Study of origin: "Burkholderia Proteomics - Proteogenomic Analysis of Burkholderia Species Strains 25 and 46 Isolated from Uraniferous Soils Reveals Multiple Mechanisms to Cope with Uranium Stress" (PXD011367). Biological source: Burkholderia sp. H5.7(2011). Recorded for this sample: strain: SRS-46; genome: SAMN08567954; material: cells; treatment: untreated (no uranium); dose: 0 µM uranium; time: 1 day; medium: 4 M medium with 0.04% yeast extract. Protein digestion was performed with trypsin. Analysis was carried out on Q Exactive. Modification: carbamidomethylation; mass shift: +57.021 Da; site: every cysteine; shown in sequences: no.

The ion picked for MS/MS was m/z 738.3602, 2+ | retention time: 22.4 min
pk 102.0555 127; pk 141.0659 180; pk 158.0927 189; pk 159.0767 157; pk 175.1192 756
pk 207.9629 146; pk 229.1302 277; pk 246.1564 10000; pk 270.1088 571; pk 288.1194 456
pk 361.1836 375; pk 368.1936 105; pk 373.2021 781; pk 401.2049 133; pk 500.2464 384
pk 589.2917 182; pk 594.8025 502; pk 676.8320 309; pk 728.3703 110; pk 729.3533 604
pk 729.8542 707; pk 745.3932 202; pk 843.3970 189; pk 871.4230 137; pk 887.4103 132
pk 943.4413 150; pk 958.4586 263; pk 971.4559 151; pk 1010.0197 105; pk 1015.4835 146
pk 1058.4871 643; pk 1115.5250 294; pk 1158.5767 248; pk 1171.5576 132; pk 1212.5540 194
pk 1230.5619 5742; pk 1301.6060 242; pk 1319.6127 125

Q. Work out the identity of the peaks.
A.
y1 +R: 175.1192
y2 +A: 246.1564
y3 +D: 361.1836
y5 +VE: 589.2917
y6 +R: 745.3932
y6^2: 373.2021
y10^2: 594.8025
b2 +AS: 159.0767
b3 +E: 288.1194
b4 +I: 401.2049
b10: 1115.5250
b11 +D: 1230.5619
b12 +A: 1301.6060
y1-NH3: 158.0927
y2-NH3: 229.1302
y6-NH3: 728.3703
y7-NH3: 843.3970
y8-NH3: 971.4559
y9-NH3: 1058.4871
b2-H2O: 141.0659
b3-H2O: 270.1088
b11-H2O: 1212.5540
precursor-H2O^2: 729.3533
internal-DRVE: 500.2464
imm E: 102.0555
precursor-H2O^2 13C: 729.8542

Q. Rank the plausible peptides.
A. ASEISQDRVEDAR - 99%

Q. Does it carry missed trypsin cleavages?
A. 1 found, after R8.

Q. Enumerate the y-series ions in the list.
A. y1, y2, y3, y5, y6 and y10.

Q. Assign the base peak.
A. The annotation at m/z 246.1564 is y2, which stands for the last 2 residues (AR), charge 1+.

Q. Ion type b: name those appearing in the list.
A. b2, b3, b4, b10, b11 and b12.